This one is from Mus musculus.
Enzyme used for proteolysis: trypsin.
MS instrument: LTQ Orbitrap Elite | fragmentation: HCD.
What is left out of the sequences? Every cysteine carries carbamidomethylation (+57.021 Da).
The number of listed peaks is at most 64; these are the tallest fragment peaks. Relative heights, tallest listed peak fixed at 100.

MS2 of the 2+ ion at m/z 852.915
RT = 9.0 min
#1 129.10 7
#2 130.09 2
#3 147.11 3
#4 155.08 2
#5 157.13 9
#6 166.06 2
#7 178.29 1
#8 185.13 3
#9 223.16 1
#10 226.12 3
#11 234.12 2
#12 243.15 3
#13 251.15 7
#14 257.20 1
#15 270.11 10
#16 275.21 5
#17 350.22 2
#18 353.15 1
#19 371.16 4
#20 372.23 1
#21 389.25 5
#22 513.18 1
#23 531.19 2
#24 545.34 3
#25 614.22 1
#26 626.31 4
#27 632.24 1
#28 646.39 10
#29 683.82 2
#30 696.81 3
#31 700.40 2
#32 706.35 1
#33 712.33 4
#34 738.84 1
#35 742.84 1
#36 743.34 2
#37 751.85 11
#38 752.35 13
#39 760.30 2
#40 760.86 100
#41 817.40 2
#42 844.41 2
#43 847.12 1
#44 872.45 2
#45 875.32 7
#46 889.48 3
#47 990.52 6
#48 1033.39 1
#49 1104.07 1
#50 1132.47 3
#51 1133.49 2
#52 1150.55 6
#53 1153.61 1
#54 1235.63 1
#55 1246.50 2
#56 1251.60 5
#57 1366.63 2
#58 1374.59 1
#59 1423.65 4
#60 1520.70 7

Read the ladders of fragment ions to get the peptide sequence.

The precursor at m/z 852.915, charge 2+, has a neutral mass of 1703.815 Da.

The y-ion series, read from the C-terminus, with a start of 19.018 (water plus a proton):
y1 147.11: +128.09 = K
y2 275.21: +128.10 = K
y3 389.25: +114.04 = N
y(n) 545.34: +156.09 = perhaps R, or G + V (order unknown)
y(n) 646.39: +101.05 = T
y(n) 889.48: +243.09 = perhaps D + Q, or E + N, or G + W (order unknown)
y(n) 990.52: +101.04 = T
y(n) 1150.55: +160.03 = C(+57.02)
y(n) 1251.60: +101.05 = T
y(n) 1366.63: +115.03 = D
y(n) 1423.65: +57.02 = G
y(n) 1520.70: +97.05 = P
Final y -> MH+: 184.12 = perhaps A + L/I (order unknown)

Reading, N- to C-terminus: [gap 184.12]PGDTCT[gap 243.09]T[gap 156.09]NKK (unresolved stretches are given as masses).

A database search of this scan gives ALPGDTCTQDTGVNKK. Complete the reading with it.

184.12 = AL (calculated 184.121)
243.09 = QD (calculated 243.086)
156.09 = GV (calculated 156.090)
Calculated mass 1703.815 Da; observed 1703.815 Da.

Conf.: 0.99
Fragment matches: 760.86: y14++, 752.35: y14-NH3++, 751.85: y14-H2O++, 646.39: y6, 270.11: internal PGD, 157.13: a2, 129.10: y1-H2O, 1520.70: y14, 990.52: y9, 1150.55: y10, 389.25: y3, 275.21: y2, 1251.60: y11, 371.16: internal PGDT, 1423.65: y13, 712.33: y13++, 626.31: y11++, 147.11: y1, 545.34: y5, 243.15: internal NK, 185.13: b2, 889.48: y8, 683.82: y12++, 817.40: y15++, 155.08: internal PG, 531.19: internal PGDTC, 1366.63: y12, 872.45: y8-NH3, 130.09: y1-NH3, 372.23: y3-NH3, 257.20: y2-H2O, 632.24: internal PGDTCT